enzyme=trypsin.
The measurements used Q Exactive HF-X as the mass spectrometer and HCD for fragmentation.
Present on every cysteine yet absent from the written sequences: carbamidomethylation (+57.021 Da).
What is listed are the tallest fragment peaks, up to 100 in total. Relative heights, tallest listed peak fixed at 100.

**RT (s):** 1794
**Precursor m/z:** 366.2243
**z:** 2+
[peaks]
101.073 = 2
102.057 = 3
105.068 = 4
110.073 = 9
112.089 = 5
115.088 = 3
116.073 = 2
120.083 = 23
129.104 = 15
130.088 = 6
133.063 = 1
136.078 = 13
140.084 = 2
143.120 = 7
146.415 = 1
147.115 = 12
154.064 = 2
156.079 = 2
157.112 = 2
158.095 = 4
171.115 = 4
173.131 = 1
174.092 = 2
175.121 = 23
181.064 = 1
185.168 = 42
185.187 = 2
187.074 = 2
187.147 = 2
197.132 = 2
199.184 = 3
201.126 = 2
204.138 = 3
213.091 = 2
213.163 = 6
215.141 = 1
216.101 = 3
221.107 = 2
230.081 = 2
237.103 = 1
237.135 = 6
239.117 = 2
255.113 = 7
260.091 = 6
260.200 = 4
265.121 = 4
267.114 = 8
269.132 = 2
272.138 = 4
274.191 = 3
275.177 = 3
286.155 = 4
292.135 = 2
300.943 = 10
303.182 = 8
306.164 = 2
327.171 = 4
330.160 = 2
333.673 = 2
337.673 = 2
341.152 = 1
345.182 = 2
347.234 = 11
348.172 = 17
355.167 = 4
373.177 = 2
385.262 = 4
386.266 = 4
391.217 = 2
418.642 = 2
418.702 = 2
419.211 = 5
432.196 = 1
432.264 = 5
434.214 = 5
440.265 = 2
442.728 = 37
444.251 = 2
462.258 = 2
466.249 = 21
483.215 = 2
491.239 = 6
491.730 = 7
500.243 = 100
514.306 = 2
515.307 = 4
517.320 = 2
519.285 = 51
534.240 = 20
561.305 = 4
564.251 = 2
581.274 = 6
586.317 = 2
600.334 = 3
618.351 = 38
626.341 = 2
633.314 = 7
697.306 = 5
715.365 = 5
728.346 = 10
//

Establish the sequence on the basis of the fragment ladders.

A precursor at m/z 366.2243 with charge 2+ means a neutral mass of 730.434 Da.

y series read C-terminus first; origin at water plus a proton (19.018):
y1 147.115: +128.097 = K
y2 260.200: +113.085 = L/I
y3 347.234: +87.034 = S
y4 462.258: +115.024 = D
y5 519.285: +57.027 = G
y6 618.351: +99.066 = V
Spacing between the final y ion and MH+: 113.09 = L/I

Sequence matched: IVGDSIK (theoretical mass 730.423 Da). The ladders do not distinguish L from I.

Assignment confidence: 99%
Ion assignments: 147.115 y1 | 260.200 y2 | 347.234 y3 | 462.258 y4 | 519.285 y5 | 618.351 y6 | 213.163 b2 | 129.104 y1-H2O | 130.088 y1-NH3 | 444.251 y4-H2O | 185.168 a2 | 260.091 internal-GDS | 373.177 internal-GDSI